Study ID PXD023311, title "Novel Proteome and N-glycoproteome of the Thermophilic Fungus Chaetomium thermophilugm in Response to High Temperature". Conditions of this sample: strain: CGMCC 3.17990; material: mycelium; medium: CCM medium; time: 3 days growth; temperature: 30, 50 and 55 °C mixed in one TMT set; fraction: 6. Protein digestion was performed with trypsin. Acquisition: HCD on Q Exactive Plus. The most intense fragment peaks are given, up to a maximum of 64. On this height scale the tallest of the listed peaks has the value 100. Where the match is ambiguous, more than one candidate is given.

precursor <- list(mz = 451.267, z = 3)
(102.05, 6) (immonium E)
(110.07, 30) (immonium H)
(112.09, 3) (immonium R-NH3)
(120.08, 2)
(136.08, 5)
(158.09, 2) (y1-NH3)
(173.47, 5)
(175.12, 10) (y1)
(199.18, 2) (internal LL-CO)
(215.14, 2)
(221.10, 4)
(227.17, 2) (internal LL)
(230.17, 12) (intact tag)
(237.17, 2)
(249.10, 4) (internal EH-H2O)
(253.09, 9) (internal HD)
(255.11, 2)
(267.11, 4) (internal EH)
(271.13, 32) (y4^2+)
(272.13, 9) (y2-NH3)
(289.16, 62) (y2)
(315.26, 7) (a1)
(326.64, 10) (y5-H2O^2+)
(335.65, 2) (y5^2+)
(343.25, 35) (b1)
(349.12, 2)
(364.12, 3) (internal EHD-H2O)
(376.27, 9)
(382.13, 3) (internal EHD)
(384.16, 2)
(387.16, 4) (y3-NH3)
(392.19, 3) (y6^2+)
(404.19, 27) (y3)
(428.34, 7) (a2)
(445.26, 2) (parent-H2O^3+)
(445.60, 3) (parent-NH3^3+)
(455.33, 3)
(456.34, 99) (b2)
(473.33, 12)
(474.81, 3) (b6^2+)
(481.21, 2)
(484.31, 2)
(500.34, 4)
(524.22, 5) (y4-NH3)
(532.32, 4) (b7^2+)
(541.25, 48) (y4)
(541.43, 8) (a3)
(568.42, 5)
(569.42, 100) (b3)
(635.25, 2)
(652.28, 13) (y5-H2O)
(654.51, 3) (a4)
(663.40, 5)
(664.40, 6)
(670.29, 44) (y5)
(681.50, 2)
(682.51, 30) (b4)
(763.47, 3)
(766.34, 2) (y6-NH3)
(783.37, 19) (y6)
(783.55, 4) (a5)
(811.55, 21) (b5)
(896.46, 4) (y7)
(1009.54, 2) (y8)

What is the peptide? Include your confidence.
(+229.16)-LLLLEHDNR (almost certain, 99%)

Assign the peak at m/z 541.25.
The peak at m/z 541.25 comes from y4, that is, the last 4 residues (HDNR), charge 1+.

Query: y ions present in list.
y1, y2, y3, y4, y5, y6, y7 and y8.